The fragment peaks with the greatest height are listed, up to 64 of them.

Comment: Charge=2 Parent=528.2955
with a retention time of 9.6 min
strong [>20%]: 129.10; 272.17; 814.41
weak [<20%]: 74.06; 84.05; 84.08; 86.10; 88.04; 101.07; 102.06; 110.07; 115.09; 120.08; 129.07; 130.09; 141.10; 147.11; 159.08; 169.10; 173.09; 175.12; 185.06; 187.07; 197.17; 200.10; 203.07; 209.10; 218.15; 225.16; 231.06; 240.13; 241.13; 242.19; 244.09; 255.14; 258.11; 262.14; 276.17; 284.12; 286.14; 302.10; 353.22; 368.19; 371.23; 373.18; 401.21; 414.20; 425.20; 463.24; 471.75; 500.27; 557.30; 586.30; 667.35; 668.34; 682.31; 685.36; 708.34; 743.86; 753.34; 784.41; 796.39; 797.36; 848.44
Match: LKEQGVEPR, 0.99
Modifications: none
Formula: C45H78N14O15
Mass error: -0.6 ppm
Intensity explained: 48%
Source protein: Glycerol kinase (glpK, Q1CXI5)
Protein positions: 116-124
Protein's organism: Myxococcus xanthus
Residues the ladder does not order: G5-V6
Fragment ions:
84.05 → imm(E-18)
84.08 → imm(K-17)
86.10 → imm(L/I)
101.07 → imm(Q)
102.06 → imm(E)
175.12 → y1
225.16 → b2-17
242.19 → b2
255.14 → y2-17
258.11 → EQ internal
272.17 → y2
286.14 → GVE internal
353.22 → b3-18
371.23 → b3
401.21 → y3
414.20 → EQGV internal
463.24 → y8-17^2
471.75 → y8^2
557.30 → y5
667.35 → y6-18
668.34 → y6-17
685.36 → y6
796.39 → y7-18
814.41 → y7

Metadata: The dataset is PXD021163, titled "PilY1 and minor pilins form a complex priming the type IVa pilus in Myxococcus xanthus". Sample species: Myxococcus xanthus DK 1622. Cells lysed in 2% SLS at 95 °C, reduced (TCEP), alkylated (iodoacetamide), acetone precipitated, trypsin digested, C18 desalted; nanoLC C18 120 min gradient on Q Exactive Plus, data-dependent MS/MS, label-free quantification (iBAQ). Experimental condition: strain: DK1622 derivative. The protein sample was treated with trypsin for digestion.